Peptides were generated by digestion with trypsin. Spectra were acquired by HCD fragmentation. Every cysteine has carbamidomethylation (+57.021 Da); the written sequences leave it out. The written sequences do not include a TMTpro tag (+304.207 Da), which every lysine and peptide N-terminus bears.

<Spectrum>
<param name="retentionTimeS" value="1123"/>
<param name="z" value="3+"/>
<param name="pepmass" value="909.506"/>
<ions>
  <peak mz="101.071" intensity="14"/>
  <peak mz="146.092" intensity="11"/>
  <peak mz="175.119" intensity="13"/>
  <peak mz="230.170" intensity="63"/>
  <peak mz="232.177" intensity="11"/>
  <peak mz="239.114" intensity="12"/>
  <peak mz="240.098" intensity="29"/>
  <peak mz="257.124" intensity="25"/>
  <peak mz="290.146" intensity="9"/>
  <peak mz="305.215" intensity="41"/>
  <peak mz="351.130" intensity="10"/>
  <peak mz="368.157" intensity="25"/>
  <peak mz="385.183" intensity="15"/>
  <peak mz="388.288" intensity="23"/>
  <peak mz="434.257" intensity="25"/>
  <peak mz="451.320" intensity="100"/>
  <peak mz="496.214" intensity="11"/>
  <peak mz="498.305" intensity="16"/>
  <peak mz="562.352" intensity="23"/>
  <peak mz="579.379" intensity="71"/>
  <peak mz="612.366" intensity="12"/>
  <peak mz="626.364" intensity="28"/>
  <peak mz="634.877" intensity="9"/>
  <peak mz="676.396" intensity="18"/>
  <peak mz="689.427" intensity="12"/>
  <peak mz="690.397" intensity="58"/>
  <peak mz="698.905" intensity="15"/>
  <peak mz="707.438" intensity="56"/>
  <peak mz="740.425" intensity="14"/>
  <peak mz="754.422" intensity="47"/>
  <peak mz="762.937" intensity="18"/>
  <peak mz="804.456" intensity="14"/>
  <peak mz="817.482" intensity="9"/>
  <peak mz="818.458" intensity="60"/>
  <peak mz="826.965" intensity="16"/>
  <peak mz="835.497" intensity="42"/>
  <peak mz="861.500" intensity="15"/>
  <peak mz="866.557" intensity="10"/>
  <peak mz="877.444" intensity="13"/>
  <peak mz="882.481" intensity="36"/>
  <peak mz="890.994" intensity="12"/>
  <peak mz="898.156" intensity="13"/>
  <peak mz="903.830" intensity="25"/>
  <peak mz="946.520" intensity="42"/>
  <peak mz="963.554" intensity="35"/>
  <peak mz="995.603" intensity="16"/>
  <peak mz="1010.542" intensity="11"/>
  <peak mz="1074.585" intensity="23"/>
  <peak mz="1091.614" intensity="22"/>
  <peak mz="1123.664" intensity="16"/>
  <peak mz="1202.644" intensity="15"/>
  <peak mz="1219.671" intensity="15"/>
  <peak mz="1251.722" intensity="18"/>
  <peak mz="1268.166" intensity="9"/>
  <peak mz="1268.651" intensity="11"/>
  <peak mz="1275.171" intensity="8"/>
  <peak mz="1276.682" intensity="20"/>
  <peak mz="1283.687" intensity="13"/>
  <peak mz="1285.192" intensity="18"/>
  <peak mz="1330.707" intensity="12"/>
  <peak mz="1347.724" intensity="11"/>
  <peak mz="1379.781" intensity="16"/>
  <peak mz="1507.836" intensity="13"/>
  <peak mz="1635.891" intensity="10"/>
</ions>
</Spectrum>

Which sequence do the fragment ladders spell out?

In neutral form, the 3+ precursor at m/z 909.506 has a mass of 2725.496 Da.

y ladder from the C-terminus, baseline water + proton = 19.018:
y1 451.320: +432.302 = K(+304.21)
y2 579.379: +128.059 = Q
y3 707.438: +128.059 = Q
y4 835.497: +128.059 = Q
y5 963.554: +128.057 = Q
y6 1091.614: +128.060 = Q
y7 1219.671: +128.057 = Q
y8 1347.724: +128.053 = Q
The last y ion falls 1378.78 short of MH+, which corresponds to an open gap

The b series goes from the N-terminus, and its starting value is a proton (1.007):
b1 434.257: +433.250 = E with the terminal +304.21
b2 866.557: +432.300 = K(+304.21)
b3 995.603: +129.046 = E
b4 1123.664: +128.061 = Q
b5 1251.722: +128.058 = Q
b6 1379.781: +128.059 = Q
b7 1507.836: +128.055 = Q
b8 1635.891: +128.055 = Q

matched_peptide = EKEQQQQQQQQQQK; calculated_mass = 2725.493 Da.

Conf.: 99%
Peak annotations: [(451.320, "y1"), (579.379, "y2"), (818.458, "b8++"), (690.397, "b6++"), (707.438, "y3"), (754.422, "b7++"), (835.497, "y4"), (305.215, "tag ion"), (882.481, "b9++"), (963.554, "y5"), (626.364, "b5++"), (903.830, "parent-NH3+++"), (434.257, "b1"), (257.124, "int QQ"), (562.352, "y2-NH3"), (1091.614, "y6"), (1251.722, "b5"), (995.603, "b3"), (1123.664, "b4"), (1379.781, "b6"), (498.305, "b3++"), (385.183, "int QQQ"), (1219.671, "y7"), (1202.644, "y7-NH3"), (101.071, "immonium Q"), (1507.836, "b7"), (689.427, "y3-H2O"), (1330.707, "y8-NH3"), (1347.724, "y8"), (1010.542, "b11++"), (866.557, "b2"), (1635.891, "b8"), (817.482, "y4-H2O")]